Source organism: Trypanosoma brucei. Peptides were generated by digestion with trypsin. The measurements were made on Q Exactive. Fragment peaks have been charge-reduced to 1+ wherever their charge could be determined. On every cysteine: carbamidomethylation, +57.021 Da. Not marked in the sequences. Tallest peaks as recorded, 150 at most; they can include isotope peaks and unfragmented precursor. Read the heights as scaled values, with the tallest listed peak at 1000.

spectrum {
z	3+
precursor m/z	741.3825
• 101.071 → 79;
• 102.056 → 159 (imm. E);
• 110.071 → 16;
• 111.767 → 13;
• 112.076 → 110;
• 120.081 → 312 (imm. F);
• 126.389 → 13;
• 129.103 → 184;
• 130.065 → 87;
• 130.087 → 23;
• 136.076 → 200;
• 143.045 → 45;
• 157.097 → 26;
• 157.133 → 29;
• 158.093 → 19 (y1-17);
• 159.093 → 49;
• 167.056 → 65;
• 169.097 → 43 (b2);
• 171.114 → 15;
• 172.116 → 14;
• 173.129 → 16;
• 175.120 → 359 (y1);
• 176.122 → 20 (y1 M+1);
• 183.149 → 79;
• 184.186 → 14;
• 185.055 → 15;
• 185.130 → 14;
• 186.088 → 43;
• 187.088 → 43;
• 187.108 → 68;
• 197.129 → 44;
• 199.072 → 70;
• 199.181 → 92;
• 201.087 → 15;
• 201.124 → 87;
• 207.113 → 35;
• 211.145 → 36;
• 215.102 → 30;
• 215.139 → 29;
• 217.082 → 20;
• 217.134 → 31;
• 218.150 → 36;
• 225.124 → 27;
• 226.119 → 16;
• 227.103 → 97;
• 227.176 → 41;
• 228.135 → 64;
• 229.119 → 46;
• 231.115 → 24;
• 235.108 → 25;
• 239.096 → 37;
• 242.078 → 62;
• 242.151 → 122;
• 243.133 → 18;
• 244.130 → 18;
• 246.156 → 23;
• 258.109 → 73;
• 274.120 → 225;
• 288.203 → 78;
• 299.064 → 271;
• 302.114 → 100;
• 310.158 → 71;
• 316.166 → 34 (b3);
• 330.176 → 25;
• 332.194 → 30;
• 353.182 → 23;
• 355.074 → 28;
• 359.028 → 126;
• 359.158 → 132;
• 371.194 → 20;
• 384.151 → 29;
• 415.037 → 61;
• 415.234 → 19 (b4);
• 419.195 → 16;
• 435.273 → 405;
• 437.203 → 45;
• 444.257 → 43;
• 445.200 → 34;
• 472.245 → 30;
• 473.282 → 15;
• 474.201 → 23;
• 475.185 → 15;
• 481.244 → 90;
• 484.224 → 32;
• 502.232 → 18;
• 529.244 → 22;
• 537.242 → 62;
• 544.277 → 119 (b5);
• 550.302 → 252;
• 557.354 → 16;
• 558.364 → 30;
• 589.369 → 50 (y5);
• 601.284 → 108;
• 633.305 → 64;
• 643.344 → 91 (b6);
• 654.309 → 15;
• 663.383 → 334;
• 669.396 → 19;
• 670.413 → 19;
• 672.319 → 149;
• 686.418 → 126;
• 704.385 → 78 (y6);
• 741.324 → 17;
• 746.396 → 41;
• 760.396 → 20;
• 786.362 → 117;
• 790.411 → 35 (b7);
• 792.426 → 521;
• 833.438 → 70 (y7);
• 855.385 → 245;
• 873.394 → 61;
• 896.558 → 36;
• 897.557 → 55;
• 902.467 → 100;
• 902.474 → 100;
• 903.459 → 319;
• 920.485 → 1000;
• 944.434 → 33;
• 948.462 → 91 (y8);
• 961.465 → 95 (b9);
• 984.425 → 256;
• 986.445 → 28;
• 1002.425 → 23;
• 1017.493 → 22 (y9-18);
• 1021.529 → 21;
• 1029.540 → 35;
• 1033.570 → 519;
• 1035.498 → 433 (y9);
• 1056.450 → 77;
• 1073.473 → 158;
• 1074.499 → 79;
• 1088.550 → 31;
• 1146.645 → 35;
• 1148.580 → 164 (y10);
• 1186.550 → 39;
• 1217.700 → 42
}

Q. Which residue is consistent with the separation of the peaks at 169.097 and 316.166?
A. Gap 147.069: phenylalanine (F), residue mass 147.068.

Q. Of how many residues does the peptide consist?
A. Residue count: 20.

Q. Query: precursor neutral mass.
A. The expression (m/z − 1.00728) × 3 evaluates to 2221.126 Da.

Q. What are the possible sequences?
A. PAFVEVFNGLISDEDTLVTR, near certain

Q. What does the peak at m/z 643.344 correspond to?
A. The signal at m/z 643.344 corresponds to b6, namely the first 6 residues (PAFVEV), charge 1+.